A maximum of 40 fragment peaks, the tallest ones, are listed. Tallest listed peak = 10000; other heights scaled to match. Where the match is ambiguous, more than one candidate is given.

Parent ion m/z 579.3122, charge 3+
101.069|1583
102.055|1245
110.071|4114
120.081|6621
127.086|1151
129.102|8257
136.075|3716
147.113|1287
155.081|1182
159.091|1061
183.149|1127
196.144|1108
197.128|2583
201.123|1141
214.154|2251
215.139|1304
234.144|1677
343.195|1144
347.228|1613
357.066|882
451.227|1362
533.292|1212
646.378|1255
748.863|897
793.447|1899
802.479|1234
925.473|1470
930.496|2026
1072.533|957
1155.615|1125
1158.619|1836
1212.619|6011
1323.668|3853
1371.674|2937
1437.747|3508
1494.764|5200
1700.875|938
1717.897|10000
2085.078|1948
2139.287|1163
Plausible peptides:
1. QLGPQGPQHFIADLSK - 90%
PTMs: none
Chemical formula: C78H122N22O23
Mass error: +5.4 ppm
Share of listed intensity explained: 57%
Backbone bonds with an ion: 10 of 15
From protein: Gastrin (Gast, P48757)
Protein positions: 59-74
Residues whose order the peaks leave open: Q1-L2, P4-G6, P7-Q8, A12-D13
Matched peaks: 147.113 y1, 234.144 y2, 347.228 y3, 533.292 y5, 646.378 y6, 793.447 y7, 930.496 y8, 1155.615 y10, 1437.747 y13, 1494.764 y14, 129.102 y1-H2O, 1323.668 y12-NH3, 1072.533 b10-H2O, 1371.674 b13-H2O, 101.069 a1, 214.154 a2, 127.086 internal GP-CO, 155.081 internal GP, 201.123 internal LS, 110.071 immonium H, 120.081 immonium F

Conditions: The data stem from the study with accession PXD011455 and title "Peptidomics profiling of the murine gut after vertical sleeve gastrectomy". The material is from Mus musculus. Sample details: extract: 80% acetonitrile supernatant, HLB solid phase extraction, reduced and alkylated peptides. Protease digestion: not performed. Measured on Q Exactive.